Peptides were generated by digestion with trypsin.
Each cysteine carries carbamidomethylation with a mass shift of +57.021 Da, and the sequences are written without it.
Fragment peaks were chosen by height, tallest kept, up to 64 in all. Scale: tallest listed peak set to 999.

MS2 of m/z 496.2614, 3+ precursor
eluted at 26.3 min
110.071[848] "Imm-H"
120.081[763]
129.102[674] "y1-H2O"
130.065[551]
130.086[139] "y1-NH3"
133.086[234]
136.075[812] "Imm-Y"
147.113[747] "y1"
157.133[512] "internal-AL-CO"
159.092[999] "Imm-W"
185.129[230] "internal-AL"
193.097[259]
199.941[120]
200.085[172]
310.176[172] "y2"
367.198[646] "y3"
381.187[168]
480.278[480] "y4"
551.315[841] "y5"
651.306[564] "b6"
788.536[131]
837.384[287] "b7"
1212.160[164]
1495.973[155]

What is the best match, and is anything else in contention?
  DGVHLEWVALGYK | 99%

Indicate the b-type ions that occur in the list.
b6 and b7.

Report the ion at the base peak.
It is Imm-W at m/z 159.092: the immonium ion of tryptophan.

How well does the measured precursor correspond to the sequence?
The theoretical m/z is 496.2611, which gives an error of +0.5 ppm.